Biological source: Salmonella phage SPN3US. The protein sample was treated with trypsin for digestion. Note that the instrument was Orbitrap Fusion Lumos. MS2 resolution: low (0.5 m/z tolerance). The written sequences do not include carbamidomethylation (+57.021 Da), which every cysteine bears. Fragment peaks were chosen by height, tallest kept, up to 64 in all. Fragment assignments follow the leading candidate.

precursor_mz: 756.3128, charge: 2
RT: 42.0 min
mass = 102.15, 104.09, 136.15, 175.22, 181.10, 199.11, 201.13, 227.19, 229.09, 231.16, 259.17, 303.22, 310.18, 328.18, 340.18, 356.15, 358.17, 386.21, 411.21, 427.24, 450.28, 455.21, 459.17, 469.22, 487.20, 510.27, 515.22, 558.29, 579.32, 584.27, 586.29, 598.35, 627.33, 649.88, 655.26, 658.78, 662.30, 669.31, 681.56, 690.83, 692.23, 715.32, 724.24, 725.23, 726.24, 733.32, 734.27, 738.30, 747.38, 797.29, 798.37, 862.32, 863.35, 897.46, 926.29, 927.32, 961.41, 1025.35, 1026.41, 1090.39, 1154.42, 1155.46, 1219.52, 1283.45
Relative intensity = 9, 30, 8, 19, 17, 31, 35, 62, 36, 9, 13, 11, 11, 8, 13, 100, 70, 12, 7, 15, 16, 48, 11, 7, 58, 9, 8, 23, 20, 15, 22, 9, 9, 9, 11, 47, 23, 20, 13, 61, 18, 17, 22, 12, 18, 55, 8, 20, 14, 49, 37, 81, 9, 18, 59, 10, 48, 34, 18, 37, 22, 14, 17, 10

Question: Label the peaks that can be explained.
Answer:
  175.22 y1
  303.22 y2
  450.28 y3
  579.32 y4
  726.24 y5
  797.29 y6
  926.29 y7
  1025.35 y8
  1154.42 y9
  1283.45 y10
  690.83 y11++
  229.09 b2
  358.17 b3
  487.20 b4
  586.29 b5
  715.32 b6
  340.18 b3-H2O
  469.22 b4-H2O
  201.13 a2
  459.17 a4
  558.29 a5
  747.38 p-H2O++
  927.32 y7 iso1
  1026.41 y8 iso1
  1155.46 y9 iso1

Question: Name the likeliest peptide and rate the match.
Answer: MPEEVEAM[Oxidation]EM[Oxidation]QR, probability 99%

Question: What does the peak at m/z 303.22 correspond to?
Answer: m/z 303.22 = y2; the last 2 residues (QR), charge 1+.

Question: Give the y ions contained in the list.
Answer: y1, y2, y3, y4, y5, y6, y7, y8, y9, y10 and y11.

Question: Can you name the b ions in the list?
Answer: b2, b3, b4, b5 and b6.